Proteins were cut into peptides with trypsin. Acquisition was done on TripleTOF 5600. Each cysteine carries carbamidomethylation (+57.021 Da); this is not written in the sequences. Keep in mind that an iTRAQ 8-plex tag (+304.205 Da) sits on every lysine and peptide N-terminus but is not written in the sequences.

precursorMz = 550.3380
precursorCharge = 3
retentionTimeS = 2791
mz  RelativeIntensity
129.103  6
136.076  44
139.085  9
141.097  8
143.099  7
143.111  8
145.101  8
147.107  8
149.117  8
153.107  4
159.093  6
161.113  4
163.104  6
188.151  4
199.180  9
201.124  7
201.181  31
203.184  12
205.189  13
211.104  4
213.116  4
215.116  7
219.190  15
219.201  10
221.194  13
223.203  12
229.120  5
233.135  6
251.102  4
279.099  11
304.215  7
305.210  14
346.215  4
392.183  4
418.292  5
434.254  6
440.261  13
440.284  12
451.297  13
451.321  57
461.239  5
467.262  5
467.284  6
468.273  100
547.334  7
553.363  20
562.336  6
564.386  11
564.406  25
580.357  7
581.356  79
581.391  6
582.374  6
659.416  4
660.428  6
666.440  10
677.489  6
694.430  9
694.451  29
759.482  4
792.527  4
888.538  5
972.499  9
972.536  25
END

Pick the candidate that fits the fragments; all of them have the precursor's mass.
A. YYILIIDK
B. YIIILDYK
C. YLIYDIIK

Final answer: C, YLIYDIIK.

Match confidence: 0.99
Fragment ions: {"imm Y": 136.076, "internal DI-CO": 201.124, "internal DI": 229.120, "internal YD-CO": 251.102, "internal YD": 279.099, "internal IYD": 392.183, "a1": 440.284, "y1": 451.321, "b1": 468.273, "a2": 553.363, "y2": 564.406, "b2": 581.356, "y7-H2O²⁺": 582.374, "a3": 666.440, "y3": 677.489, "b3": 694.451, "y4": 792.527, "b5": 972.536}